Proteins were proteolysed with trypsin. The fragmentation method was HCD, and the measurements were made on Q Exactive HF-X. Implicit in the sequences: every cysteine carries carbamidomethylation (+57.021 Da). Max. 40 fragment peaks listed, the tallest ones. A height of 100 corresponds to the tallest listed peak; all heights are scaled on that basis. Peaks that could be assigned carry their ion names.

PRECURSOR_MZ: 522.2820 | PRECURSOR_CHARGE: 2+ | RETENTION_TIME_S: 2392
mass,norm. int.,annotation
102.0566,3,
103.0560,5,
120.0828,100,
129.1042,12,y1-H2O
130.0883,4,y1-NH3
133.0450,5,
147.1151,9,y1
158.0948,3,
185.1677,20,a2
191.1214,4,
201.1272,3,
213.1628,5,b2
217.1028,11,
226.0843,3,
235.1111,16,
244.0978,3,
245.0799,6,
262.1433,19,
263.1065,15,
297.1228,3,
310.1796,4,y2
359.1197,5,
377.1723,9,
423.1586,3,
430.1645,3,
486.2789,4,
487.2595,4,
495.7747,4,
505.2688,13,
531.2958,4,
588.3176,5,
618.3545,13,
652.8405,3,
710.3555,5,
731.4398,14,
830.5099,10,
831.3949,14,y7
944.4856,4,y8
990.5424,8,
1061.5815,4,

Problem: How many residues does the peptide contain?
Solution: 9 residues in total.

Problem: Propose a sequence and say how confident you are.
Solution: VLGSYDVYK
Conf.: 99%
Lower-ranked matches: none in contention
Probably mixed in: FDENACVIIKDDK/3 at m/z 522.93, with y2 262.1433, b2 263.1065, y3 377.1723, y4 505.2688, y5 618.3545, y6 731.4398, y7 830.5099, y8 990.5424, y9 1061.5815